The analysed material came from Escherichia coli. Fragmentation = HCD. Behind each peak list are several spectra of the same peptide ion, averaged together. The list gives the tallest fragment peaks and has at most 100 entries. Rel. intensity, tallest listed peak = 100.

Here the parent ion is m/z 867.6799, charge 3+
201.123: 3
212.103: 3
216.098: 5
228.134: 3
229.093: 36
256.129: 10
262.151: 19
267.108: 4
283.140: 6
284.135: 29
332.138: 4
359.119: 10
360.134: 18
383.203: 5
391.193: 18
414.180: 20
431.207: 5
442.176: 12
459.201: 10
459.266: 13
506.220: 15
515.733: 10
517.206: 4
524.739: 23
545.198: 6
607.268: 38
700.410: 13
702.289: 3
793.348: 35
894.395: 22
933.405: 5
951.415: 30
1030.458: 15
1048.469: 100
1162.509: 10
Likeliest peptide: GGNMVDQDWM(ox)DSSNPGTWTDESR
Probability: 99%
Modified residues: oxidation on M10
Elemental formula: C105H153N31O43S2
Monoisotopic mass: 2600.0180 Da
Share of listed intensity explained: 81%
Annotation: 212.103 [NP internal], 229.093 [b3], 256.129 [PGT internal], 262.151 [y2], 332.138 [a4], 359.119 [DQD internal], 360.134 [b4], 391.193 [y3], 431.207 [a5], 442.176 [b5-NH3], 459.201 [b5], 506.220 [y4], 515.733 [y9-H2O^2+], 524.739 [y9^2+], 545.198 [DQDW internal], 607.268 [y5], 702.289 [b7], 793.348 [y6], 894.395 [y7], 933.405 [y8-H2O], 951.415 [y8], 1030.458 [y9-H2O], 1048.469 [y9], 1162.509 [y10]